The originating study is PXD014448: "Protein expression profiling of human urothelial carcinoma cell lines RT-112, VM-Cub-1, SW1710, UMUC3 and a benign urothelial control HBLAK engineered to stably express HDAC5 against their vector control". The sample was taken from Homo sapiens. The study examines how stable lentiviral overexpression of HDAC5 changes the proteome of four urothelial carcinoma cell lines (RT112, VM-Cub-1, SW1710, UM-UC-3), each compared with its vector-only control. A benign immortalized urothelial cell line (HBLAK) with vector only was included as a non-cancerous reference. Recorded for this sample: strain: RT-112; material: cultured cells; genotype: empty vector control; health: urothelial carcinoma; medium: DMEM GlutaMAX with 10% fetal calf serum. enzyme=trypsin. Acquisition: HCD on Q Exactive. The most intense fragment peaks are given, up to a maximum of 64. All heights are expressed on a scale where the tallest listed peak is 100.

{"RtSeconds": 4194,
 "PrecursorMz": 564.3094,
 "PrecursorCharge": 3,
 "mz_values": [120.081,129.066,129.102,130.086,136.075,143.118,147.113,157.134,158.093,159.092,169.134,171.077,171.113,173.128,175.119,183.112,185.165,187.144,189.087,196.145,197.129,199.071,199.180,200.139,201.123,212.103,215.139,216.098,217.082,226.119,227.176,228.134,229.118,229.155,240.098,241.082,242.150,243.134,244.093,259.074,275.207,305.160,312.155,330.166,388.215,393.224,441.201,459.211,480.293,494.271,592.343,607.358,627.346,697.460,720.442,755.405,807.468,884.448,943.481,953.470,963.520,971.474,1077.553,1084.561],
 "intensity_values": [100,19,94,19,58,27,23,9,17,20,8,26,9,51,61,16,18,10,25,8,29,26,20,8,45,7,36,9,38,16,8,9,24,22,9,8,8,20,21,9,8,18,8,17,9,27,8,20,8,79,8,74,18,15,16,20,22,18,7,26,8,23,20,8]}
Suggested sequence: ELRVEQESLLTAFR
Confidence: confident
Modified residues: none
Chemical formula: C74H123N21O24
Theoretical neutral mass: 1689.9050 Da
Mass error: +0.8 ppm
Explained intensity: 59%
Bond coverage: 9 of 13
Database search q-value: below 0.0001
Source protein: Ataxin-10 (ATXN10, Q9UBB4)
Residues: 120-133
Species: Homo sapiens
Matched peaks: y1+ = 175.119; y3+ = 393.224; y4+ = 494.271; y5+ = 607.358; y6+ = 720.442; y7+ = 807.468; b2+ = 243.134; b5+ = 627.346; b6+ = 755.405; b7+ = 884.448; b8+ = 971.474; b9+ = 1084.561; y1-NH3+ = 158.093; y2-NH3+ = 305.160; b4-H2O+ = 480.293; b8-H2O+ = 953.470; a2+ = 215.139; a8+ = 943.481; int(SL-CO) = 173.128; int(SL-H2O) = 183.112; int(ES-CO) = 189.087; int(ES-H2O) = 199.071; int(LL-CO) = 199.180; int(SL) = 201.123; int(ES) = 217.082; int(LL) = 227.176; int(VE) = 229.118; int(ESL-H2O) = 312.155; int(ESL) = 330.166; F immonium = 120.081